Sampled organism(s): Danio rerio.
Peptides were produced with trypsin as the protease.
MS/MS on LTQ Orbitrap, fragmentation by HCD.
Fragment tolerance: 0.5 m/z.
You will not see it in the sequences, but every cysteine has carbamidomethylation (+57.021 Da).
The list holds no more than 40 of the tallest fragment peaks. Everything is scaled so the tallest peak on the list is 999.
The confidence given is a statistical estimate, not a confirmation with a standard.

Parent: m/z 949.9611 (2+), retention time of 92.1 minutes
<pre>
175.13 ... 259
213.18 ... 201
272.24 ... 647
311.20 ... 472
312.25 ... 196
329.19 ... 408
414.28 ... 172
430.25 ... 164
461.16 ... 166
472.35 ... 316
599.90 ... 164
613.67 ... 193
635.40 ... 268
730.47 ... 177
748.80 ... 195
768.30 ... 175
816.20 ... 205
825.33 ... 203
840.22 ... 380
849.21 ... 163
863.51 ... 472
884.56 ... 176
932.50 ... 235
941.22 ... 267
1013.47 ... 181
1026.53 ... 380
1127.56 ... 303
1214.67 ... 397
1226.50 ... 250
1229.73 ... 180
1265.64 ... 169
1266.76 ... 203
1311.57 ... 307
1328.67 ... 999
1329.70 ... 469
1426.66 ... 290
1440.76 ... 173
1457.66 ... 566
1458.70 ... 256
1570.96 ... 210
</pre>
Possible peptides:
#1 [Acetyl]-ATNLENSTYDLYSIPR (confidence 60%)
Neutral mass: 1897.908 Da
Matched peaks: {"175.13": "y1", "272.24": "y2", "472.35": "y4", "635.40": "y5", "863.51": "y7", "1026.53": "y8", "1127.56": "y9", "1214.67": "y10", "1328.67": "y11", "1457.66": "y12", "1570.96": "y13", "329.19": "b3", "730.47": "y6-H2O", "1440.76": "y12-NH3", "884.56": "y15-H2O^2", "311.20": "b3-H2O", "414.28": "a4", "941.22": "p-H2O^2", "1329.70": "y11 iso1", "1458.70": "y12 iso1"}